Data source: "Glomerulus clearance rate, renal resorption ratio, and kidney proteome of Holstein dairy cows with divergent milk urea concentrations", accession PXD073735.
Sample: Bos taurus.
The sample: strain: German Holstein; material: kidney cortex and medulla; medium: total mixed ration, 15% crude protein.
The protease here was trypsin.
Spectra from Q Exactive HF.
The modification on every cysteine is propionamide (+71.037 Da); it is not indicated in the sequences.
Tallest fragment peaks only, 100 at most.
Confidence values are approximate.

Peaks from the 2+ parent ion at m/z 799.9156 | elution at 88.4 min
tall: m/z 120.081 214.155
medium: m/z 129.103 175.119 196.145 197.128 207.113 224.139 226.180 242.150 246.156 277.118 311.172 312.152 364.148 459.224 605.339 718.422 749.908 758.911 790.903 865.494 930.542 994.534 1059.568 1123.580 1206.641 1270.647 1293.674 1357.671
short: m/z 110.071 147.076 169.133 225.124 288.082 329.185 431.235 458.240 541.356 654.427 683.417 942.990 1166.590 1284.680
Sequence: QLSFEEFIM(ox)LVAR - secure
Monoisotopic mass: 1597.8174 Da
Precursor mass error: -0.5 ppm
Cleavages seen: 9 of 12
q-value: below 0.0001
Protein match: Protein S100-A9 (S100A9, P28783)
Residues: 73-85
Protein's organism: Bos taurus
Order not shown by the fragments: Q1-L2, M9-V11
Fragment assignments:
mz,ion
120.081,immonium F
175.119,y(1)
214.155,a(2)
224.139,b(2)-H2O
225.124,b(2)-NH3
242.150,b(2)
246.156,y(2)
277.118,FE internal
311.172,b(3)-H2O
312.152,b(3)-NH3
329.185,b(3)
364.148,SFE internal
458.240,b(4)-H2O
459.224,b(4)-NH3
605.339,y(5)
654.427,y(6)-CH4SO
718.422,y(6)
790.903,precursor-H2O++
865.494,y(7)
930.542,y(8)-CH4SO
994.534,y(8)
1123.580,y(9)
1206.641,y(10)-CH4SO
1270.647,y(10)
1293.674,y(11)-CH4SO
1357.671,y(11)